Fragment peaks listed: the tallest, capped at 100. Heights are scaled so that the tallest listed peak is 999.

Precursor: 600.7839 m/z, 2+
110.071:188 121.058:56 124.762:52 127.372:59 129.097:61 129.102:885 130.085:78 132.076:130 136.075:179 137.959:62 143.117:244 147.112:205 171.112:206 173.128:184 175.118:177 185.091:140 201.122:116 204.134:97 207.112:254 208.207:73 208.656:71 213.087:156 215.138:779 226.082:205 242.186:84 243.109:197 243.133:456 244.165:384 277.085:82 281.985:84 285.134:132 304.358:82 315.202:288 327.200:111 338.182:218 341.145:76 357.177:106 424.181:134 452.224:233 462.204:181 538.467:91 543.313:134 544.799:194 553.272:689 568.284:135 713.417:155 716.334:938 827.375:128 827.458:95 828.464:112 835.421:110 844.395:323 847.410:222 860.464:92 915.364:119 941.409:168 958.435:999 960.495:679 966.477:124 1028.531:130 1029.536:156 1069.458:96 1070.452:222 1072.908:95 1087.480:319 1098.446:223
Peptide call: LENQYTNYR
Est. probability: 0.99
Alternatives: -
Molecular formula: C52H77N15O18; Precursor mass error: -3.2 ppm; Backbone bonds with an ion: 8 of 8; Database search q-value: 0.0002; Taxon: Flavobacterium johnsoniae; Observed mass: 1199.553 Da
Identified fragments:
136.075	immonium Y
175.118	y1
215.138	a2
243.109	NQ internal
243.133	b2
338.182	y2
357.177	b3
452.224	y3
553.272	y4
716.334	y5
827.375	y6-NH3
844.395	y6
941.409	y7-NH3
958.435	y7
1070.452	y8-NH3
1087.480	y8
Apparently also in the isolation window: VASNNGIEVAPK, 2+, precursor 599.82. Ions: y1 147.112, b2 171.112, y2 244.165, y3 315.202, y5 543.313, y7 713.417, y8 827.458, y10 1028.531

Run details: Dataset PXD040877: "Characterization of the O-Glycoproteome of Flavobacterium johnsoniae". The sample derives from Flavobacterium johnsoniae UW101. The study characterises the O-glycoproteome of the gliding Bacteroidota bacterium Flavobacterium johnsoniae, identifying glycosylation sites and the major glycan structure. Cells were fractionated into membrane (cell envelope), soluble and culture fluid fractions. Each fraction was separated by SDS-PAGE into 12 bands and analysed. Recorded for this sample: strain: UW101; extract: SDS-PAGE gel bands, trypsin digest. Digestion enzyme: trypsin. Spectra were acquired on Orbitrap Fusion Lumos.